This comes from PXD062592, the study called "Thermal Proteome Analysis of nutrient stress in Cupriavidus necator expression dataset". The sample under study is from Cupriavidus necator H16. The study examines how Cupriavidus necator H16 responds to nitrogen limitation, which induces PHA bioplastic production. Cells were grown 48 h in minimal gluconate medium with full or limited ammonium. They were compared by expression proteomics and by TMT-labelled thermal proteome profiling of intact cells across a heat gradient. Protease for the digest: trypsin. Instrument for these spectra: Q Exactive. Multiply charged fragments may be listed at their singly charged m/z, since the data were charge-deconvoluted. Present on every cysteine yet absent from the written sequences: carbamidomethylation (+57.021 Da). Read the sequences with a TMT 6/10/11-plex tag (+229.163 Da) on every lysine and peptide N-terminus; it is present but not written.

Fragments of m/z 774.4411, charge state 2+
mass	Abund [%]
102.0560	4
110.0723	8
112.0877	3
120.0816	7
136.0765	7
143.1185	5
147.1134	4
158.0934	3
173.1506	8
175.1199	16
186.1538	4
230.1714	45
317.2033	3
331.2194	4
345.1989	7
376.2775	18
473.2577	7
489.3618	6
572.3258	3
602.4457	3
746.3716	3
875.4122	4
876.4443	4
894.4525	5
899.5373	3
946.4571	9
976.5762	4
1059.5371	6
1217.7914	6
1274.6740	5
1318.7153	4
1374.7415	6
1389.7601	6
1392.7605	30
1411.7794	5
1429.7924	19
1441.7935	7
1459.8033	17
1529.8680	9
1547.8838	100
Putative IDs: {"SGQFSASPVLGLR": "90%"}
Mods: only the fixed ones
Elemental formula: C66[13C]4H115N18[15N]O20
Monoisotopic mass: 1546.8670 Da
Precursor mass error: +0.4 ppm
Intensity explained: 46%
Protein match: Peptidoglycan D,D-transpeptidase FtsI (ftsI1, Q0K6L8)
Peak annotations: {"175.1199": "y1", "899.5373": "y9", "317.2033": "b1", "894.4525": "b7", "158.0934": "y1-NH3", "876.4443": "b7-H2O", "1547.8838": "precursor", "112.0877": "imm. R-NH3", "120.0816": "imm. F", "230.1714": "intact tag"}